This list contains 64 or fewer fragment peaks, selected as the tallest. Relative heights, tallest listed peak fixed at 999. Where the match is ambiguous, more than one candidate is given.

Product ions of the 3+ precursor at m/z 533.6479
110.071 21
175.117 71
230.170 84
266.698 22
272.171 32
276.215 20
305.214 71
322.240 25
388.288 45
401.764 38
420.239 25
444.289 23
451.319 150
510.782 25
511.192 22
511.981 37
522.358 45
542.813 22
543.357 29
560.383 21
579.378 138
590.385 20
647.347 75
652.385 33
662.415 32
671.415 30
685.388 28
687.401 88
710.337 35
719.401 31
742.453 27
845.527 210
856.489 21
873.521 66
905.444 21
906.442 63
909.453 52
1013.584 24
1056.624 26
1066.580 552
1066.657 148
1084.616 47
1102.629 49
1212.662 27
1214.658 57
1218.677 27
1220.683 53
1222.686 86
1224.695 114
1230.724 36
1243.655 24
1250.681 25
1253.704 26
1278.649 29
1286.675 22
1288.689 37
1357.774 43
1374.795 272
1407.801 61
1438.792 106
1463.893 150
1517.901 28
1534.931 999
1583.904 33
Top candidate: [+304.2071]-RVQANM[+15.9949]GAK[+304.2071]
ID confidence: 0.90
Could also be: none in contention
Formula: C55[13C]14H121N17[15N]4O19S
Precursor mass error: -0.0 ppm
Share of listed intensity explained: 19%
Backbone bonds with an ion: 5 of 8
Species: Mus musculus
Observed mass: 1597.922 Da
Order not fixed by the main ion series: R1-V2, Q3-N5
Ions assigned: cleaved tag (305.214); y1 (451.319); b6++ (510.782); y2 (522.358); b2-NH3 (543.357); b2 (560.383); y3 (579.378); y4-CH4SO (662.415); b3-NH3 (671.415); b4-NH3 (742.453); a5 (845.527); b5-NH3 (856.489); b5 (873.521); b7-CH4SO (1013.584); b8-CH4SO (1084.616)

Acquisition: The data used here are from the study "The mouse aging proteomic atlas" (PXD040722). The sample was obtained from Mus musculus. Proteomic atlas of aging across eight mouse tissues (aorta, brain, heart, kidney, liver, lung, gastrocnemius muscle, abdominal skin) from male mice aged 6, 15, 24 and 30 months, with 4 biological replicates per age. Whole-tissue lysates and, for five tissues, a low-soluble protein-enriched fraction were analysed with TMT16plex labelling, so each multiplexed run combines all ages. Conditions of this sample: strain: C57BL/6J; genotype: wild type; mixed in run: ages 6, 15, 24 and 30 months. Protease used: trypsin. Instrument used: Orbitrap Fusion Lumos.